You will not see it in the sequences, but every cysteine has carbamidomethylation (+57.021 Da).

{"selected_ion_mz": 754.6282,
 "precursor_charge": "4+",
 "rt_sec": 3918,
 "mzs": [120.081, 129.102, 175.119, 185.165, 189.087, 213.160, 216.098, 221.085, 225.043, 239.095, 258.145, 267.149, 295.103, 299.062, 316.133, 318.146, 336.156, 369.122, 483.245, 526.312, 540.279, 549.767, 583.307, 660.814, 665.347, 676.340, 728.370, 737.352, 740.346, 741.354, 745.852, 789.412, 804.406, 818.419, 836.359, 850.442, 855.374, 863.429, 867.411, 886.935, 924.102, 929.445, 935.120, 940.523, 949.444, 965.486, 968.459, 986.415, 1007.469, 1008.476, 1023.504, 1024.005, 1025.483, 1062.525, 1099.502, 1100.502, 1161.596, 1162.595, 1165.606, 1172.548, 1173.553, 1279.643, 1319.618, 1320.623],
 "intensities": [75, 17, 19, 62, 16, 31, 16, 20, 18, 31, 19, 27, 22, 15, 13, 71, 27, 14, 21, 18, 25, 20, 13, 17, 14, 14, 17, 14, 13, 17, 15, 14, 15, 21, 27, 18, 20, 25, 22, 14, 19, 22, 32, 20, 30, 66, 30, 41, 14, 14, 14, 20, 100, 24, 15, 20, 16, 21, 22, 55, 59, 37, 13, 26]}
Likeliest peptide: LVTQLDRNPGADDNNLNSIFYEHLTR, probability 90%
Modified residues: none | Elemental formula: C130H203N39O44 | Explained intensity: 30% | Bond coverage: 9 of 25 | Protein: Pecanex-like protein 3 (PCNX3, Q9H6A9) | Residues: 1325-1350 | Protein's organism: Homo sapiens | Residues whose order the peaks leave open: L1-V2, T3-D6, R7-N8, P9-L16, S18-I19, Y21-E22, H23-T25
What each peak is:
175.12  y1+ +R
526.31  y4+ +HLT
818.42  y6+ +YE
965.49  y7+ +F
483.25  y7++
1165.61  y9+ +SI
583.31  y9++
1279.64  y10+ +N
1173.55  y20++
935.12  y24+++
213.16  b2+ +LV
940.52  b8+
185.17  a2+
120.08  imm(F)

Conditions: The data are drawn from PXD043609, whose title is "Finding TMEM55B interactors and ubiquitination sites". The specimen is from Homo sapiens. The sample: strain: U2OS; material: cells; genotype: overexpression of TMEM55B-GFP; extract: GFP immunoprecipitation, gel bands. Cleavage enzyme: trypsin. Which instrument and fragmentation? Orbitrap Fusion Lumos and HCD.